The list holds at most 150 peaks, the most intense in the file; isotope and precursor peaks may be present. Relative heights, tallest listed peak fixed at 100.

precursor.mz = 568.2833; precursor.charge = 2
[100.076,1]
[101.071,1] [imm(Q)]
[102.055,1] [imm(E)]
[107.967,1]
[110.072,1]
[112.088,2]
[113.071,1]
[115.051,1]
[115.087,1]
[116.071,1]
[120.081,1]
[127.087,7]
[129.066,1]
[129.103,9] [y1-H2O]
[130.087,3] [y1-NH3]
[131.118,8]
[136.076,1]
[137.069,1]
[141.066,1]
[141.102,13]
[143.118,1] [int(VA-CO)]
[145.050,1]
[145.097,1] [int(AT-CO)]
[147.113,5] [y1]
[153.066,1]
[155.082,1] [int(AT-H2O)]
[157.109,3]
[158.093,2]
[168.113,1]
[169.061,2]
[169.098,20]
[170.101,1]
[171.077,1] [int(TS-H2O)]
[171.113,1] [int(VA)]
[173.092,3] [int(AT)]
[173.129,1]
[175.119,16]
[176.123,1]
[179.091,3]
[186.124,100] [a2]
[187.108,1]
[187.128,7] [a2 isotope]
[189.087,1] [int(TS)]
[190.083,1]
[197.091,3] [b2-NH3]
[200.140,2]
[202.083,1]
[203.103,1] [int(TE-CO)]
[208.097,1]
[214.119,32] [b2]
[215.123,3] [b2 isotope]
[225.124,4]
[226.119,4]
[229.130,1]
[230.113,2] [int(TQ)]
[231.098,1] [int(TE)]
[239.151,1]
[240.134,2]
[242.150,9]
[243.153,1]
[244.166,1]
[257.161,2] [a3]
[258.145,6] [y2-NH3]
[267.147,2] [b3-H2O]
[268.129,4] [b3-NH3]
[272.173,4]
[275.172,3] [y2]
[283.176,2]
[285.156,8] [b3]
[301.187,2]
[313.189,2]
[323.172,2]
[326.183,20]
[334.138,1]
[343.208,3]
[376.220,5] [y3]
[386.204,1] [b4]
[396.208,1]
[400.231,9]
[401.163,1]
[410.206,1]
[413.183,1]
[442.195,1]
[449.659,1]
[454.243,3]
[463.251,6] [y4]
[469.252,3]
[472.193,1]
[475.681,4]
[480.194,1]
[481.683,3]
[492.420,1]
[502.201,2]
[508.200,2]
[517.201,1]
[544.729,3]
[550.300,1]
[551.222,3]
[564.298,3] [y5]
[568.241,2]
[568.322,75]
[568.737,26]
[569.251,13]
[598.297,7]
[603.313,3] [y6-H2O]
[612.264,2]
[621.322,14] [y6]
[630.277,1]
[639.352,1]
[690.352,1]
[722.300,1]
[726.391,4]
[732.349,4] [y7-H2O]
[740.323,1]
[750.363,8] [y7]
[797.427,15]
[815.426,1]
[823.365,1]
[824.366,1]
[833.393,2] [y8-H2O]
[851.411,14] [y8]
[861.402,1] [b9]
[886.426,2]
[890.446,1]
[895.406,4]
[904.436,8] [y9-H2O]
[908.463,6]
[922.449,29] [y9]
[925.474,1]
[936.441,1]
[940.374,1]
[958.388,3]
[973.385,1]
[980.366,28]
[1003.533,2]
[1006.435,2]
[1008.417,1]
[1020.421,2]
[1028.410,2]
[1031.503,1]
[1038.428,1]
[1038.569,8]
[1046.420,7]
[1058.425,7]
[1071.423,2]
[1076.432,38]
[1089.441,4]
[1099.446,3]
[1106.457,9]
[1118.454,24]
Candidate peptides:
1) NVATEGTSTQK | 0.99
Mods: none; Chemical formula: C45H78N14O20; Bonds covered: 9 of 10; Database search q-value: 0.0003; Protein's organism: Homo sapiens; Measured neutral mass: 1134.552 Da

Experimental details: Source organism: Homo sapiens. Sample conditions: strain: HCT116 RAD21-mAID-mClover OsTIR1; material: chromatin-bound protein immunoprecipitate. Proteolysis was carried out with trypsin. Instrument of acquisition: Q Exactive. These are deconvoluted peaks, so an ion of higher charge, the precursor included, can appear at its 1+ m/z.